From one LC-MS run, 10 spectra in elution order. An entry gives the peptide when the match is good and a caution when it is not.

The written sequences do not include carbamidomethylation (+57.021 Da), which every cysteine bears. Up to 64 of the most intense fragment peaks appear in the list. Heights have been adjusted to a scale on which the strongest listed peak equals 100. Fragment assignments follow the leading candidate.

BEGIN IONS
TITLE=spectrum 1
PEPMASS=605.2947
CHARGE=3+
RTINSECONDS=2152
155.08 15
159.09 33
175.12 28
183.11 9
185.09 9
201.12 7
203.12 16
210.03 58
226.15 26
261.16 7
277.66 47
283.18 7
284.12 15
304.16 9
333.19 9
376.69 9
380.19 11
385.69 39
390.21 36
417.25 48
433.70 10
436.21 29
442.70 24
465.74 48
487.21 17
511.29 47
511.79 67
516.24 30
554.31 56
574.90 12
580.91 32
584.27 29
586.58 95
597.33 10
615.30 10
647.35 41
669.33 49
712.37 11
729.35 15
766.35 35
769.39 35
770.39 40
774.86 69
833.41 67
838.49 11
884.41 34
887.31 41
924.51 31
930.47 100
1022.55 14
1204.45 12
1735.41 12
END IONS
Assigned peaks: imm W 159.09 | internal GPK 283.18 | b6-NH3^2 284.12 | y2 333.19 | b8-NH3^2 376.69 | b4-H2O 380.19 | y3 390.21 | b9-H2O^2 433.70 | b9^2 442.70 | y9^2 465.74 | b6 584.27 | internal PKGEKG 597.33 | y6 647.35 | b7 712.37 | b8 769.39 | y8 833.41 | b9 884.41 | y9 930.47
Putative peptide: DGPKGEKGDPGESGLGWK [fairly high, 90%]
Explained intensity: 34%; Bond coverage: 8 of 17

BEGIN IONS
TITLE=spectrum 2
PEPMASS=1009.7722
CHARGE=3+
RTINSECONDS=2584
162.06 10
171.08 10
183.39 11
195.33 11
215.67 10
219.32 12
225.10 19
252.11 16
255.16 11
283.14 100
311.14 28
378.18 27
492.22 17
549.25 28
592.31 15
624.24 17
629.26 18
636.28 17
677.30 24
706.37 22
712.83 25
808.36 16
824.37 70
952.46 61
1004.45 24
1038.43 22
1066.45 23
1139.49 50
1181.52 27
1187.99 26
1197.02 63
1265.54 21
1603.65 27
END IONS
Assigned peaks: internal SH 225.10 | internal HN 252.11 | a2 283.14 | b2 311.14 | y3 378.18 | y4 492.22 | y5 549.25 | b5 636.28 | y6 677.30 | y12^2 712.83 | y7 824.37 | y8 952.46 | b18^2 1038.43 | b9 1066.45 | y20^2 1139.49 | y10 1181.52 | y21-NH3^2 1187.99 | b14 1603.65
Putative peptide: FYTSHNGMQFSTSDKDNDKFQGNCAK [fairly high, 90%]
Explained intensity: 69%; Bond coverage: 12 of 25

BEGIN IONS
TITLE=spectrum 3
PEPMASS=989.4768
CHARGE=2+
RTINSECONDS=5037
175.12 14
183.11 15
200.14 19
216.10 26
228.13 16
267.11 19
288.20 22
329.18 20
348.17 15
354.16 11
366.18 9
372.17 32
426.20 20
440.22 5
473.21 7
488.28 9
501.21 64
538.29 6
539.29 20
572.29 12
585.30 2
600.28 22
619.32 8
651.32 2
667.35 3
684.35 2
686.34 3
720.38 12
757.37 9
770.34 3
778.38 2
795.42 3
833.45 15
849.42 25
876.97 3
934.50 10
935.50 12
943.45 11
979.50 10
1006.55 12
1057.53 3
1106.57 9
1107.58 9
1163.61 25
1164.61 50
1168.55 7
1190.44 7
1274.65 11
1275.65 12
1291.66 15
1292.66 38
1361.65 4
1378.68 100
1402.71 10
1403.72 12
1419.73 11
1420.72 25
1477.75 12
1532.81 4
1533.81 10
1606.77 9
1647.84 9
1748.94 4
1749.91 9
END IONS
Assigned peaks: y1 175.12 | internal HEV-H2O 348.17 | b3-H2O 354.16 | internal HEV 366.18 | b3 372.17 | a4 473.21 | b4 501.21 | a5 572.29 | b5 600.28 | y7 849.42 | y10 1168.55 | y12-NH3 1361.65 | y12 1378.68 | y13 1477.75 | y14 1606.77
Putative peptide: AYHEVPLGFDTLQNSMR [fairly high, 90%]
Explained intensity: 36%; Bond coverage: 6 of 16

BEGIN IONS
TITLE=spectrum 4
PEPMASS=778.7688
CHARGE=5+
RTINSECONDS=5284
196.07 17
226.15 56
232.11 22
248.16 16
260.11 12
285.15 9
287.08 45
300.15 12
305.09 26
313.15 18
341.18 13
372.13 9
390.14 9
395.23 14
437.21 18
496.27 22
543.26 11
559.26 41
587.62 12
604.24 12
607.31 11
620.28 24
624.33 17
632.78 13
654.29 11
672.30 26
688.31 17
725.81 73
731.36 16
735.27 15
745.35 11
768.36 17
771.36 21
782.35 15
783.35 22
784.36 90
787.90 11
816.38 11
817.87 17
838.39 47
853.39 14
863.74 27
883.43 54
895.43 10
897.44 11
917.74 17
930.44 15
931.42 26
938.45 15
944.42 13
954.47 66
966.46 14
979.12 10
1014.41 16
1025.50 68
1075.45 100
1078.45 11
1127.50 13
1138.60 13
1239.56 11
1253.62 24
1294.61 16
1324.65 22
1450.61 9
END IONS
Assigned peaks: y2 248.16 | b3-H2O 287.08 | internal VEA 300.15 | b3 305.09 | internal KPD 341.18 | internal CQT-H2O 372.13 | internal CQT 390.14 | y3 395.23 | internal HADI 437.21 | y4 496.27 | b6 604.24 | y5-NH3 607.31 | y5 624.33 | y13^2 731.36 | y6 784.36 | y7 883.43 | y8 954.47 | y9 1025.50 | y11 1253.62 | y12 1324.65
Putative peptide: GSCVEAM[Oxidation]KPDPKPDGLSEHYDVHADIAAVCQTFTK [low, 40%]; or GSCVEAMKPDPKPDGLSEH[Oxidation]YDVHADIAAVCQTFTK [very low, 20%]; or GSCVEAMKPDP[Oxidation]KPDGLSEHYDVHADIAAVCQTFTK [very low, 10%]; or GSCVEAMKPDPKP[Oxidation]DGLSEHYDVHADIAAVCQTFTK [very low, 10%]; or other [very low, 20%]

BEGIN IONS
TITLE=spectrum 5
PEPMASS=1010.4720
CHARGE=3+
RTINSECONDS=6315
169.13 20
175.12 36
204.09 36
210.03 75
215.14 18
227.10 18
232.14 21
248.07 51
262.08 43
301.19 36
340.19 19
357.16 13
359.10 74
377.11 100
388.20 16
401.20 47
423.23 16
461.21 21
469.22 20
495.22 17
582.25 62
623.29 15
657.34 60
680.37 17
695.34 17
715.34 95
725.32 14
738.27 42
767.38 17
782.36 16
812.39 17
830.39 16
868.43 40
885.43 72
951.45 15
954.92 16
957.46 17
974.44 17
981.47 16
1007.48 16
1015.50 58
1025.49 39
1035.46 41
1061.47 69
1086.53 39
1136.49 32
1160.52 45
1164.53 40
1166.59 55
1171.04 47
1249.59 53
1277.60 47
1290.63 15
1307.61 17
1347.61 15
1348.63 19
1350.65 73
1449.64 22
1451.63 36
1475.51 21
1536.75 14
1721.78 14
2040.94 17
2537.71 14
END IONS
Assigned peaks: y1 175.12 | b2 248.07 | b3-H2O 359.10 | b3 377.11 | internal TLDA 401.20 | y3 469.22 | y6 767.38 | y7 868.43 | y8 1015.50 | y9 1086.53 | b22^2 1160.52 | y10 1249.59 | y23^2 1277.60 | y11 1350.65 | y18 2040.94
Putative peptide: CSEVTLDAITSDDSGKTYAFTGQIYMR [high, 99%]
Explained intensity: 34%; Bond coverage: 13 of 26

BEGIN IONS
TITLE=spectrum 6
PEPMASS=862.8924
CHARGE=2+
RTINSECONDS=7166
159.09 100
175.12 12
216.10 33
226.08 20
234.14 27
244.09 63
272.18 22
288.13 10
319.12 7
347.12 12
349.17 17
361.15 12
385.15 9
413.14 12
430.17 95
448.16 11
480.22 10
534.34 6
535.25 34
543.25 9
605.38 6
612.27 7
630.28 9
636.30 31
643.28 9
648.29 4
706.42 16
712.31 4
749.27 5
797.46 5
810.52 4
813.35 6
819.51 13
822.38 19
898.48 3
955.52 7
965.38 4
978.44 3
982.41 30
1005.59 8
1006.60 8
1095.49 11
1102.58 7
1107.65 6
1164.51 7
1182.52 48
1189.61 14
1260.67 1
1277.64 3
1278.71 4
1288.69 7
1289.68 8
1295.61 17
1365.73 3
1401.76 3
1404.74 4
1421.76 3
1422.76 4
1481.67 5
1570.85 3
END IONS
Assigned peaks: imm W 159.09 | a2 216.10 | b2-H2O 226.08 | y2 234.14 | b2 244.09 | internal WT 288.13 | internal CW-CO 319.12 | internal CW 347.12 | y3 349.17 | internal SIC 361.15 | b3-NH3 413.14 | b3 430.17 | internal CWT 448.16 | y4 535.25 | b4 543.25 | b5-H2O 612.27 | y5 636.30 | y6 822.38 | y7-NH3 965.38 | y7 982.41 | y8 1095.49 | y9-H2O 1164.51 | y9 1182.52 | y10 1295.61
Putative peptide: NEWISICWTWDSK [high, 99%]
Explained intensity: 72%; Bond coverage: 10 of 12

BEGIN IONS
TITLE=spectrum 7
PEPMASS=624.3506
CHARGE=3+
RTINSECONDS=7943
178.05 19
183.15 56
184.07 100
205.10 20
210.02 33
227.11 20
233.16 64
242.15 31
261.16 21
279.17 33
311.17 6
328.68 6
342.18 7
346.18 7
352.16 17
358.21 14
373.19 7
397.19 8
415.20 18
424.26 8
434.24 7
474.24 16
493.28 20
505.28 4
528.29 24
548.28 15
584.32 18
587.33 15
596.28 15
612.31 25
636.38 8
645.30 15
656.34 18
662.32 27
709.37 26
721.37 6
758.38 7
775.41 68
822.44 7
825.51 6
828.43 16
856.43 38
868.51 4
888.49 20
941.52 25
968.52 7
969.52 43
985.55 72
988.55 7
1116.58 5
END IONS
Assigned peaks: a2 205.10 | internal INN 342.18 | b3 346.18 | internal MLQ 373.19 | y3 434.24 | b4 474.24 | y8^2 493.28 | y4 548.28 | b5 587.33 | y5-NH3 645.30 | b6-H2O 656.34 | y5 662.32 | y6-NH3 758.38 | y6 775.41 | y7 888.49 | y8-NH3 968.52 | y8 985.55
Putative peptide: TMLQISIVPIINNWTK [high, 99%]
Explained intensity: 32%; Bond coverage: 9 of 15

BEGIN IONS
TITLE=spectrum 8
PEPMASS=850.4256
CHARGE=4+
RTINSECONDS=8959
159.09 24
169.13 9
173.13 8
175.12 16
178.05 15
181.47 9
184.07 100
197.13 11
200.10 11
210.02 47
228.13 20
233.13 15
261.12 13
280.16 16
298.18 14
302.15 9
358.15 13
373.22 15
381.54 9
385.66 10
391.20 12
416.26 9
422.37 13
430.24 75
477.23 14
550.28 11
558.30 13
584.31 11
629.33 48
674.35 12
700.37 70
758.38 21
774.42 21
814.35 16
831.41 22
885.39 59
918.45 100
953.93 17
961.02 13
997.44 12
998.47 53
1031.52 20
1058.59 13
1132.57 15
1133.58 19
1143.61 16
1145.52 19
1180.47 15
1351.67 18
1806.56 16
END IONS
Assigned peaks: y1 175.12 | internal AQ 200.10 | internal NI 228.13 | internal SPL-H2O 280.16 | internal SPL 298.18 | internal GYH 358.15 | y3 373.22 | y4 430.24 | y5 558.30 | y6 629.33 | y7 700.37 | y8 831.41 | b8 885.39 | y9 918.45 | b9 998.47 | y10 1031.52 | y11 1132.57 | y11+i 1133.58 | b10 1145.52
Putative peptide: IAGYHDNNIFFSPLSISTAFATLSMAAQGPTR [fairly high, 90%]
Explained intensity: 53%; Bond coverage: 13 of 31

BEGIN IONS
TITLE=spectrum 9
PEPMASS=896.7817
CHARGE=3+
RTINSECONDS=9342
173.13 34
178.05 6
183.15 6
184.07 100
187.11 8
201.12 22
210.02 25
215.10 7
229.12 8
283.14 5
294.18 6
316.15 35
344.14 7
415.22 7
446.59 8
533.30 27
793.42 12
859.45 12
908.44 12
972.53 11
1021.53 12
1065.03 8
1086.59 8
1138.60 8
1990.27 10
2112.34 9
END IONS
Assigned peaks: a2 173.13 | b2 201.12 | y2 294.18 | b3 316.15 | internal DVE 344.14 | b4 415.22 | y7 793.42 | y8 908.44 | y9 1021.53
Putative peptide: SIDVEVMYDKVM[Oxidation]QLLDGSINQFK [low, 50%]; or SIDVEVM[Oxidation]YDKVMQLLDGSINQFK [low, 40%]

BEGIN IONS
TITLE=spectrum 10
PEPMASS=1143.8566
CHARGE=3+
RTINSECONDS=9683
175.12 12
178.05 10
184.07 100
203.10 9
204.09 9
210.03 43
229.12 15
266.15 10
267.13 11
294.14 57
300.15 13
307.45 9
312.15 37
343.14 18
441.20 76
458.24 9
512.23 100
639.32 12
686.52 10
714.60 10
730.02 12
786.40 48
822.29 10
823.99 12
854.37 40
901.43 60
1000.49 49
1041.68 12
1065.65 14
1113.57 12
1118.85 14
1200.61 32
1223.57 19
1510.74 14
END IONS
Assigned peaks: y1 175.12 | internal VE 229.12 | b3-H2O 294.14 | internal VEA 300.15 | b3 312.15 | b4 441.20 | b5 512.23 | y6 786.40 | b8-H2O 854.37 | y7 901.43 | y8 1000.49 | y9 1113.57 | y10 1200.61 | y12 1510.74
Putative peptide: [Gln->pyro-Glu]-QTVEAMQTILDDLTM[Oxidation]DDYFSIVDFNHNVR [fairly high, 85%]; or other [very low, 15%]
Explained intensity: 62%; Bond coverage: 10 of 28

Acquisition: In terms of species, the sample is from Salmo salar. Conditions of this sample: material: blood plasma. Protein digestion was performed with trypsin. Acquired on Q Exactive.